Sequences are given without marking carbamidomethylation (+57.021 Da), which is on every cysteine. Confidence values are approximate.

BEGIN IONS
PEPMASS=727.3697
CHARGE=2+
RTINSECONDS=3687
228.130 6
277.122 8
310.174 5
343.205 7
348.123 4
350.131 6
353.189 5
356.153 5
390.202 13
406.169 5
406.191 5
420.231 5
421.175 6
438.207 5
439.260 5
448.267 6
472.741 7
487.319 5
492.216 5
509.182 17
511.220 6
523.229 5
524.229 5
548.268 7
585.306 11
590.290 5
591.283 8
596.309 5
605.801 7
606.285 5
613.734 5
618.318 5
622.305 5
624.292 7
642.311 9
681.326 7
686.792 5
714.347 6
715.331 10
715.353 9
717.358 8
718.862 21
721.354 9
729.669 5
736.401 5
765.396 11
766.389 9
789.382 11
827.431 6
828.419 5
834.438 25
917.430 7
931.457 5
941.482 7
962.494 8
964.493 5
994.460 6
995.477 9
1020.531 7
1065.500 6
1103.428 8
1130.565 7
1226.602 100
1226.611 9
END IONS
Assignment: QVPSTNIEFQYK (confidence 0.99)
Chemical formula: C66H100N16O21; Calculated monoisotopic mass: 1452.7249 Da; Protein: Phospholipid-transporting ATPase accessory subunit ivn1 (ivn1, Q96WW4); Protein positions: 84-95
Annotated peaks: 310.174 y2; 390.202 IEF internal; 585.306 y4; 642.311 PSTNIE internal; 714.347 y5; 718.862 parent-NH3++; 827.431 y6; 941.482 y7; 1226.602 y10

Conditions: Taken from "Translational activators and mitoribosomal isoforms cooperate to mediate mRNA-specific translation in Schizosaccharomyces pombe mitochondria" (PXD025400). Sample origin: Schizosaccharomyces pombe 927. Anti-cMyc immunoprecipitation from mitochondria (Mg2+), short SDS-PAGE migration, Coomassie staining, in-gel trypsin digestion; nanoElute C18 Aurora column 100 min gradient, timsTOF Pro PASEF DDA, m/z 100-1700. Conditions of this sample: material: mitochondria; extract: anti-cMyc immunoprecipitate. Digestion of the proteins employed trypsin. Spectra were acquired on timsTOF Pro.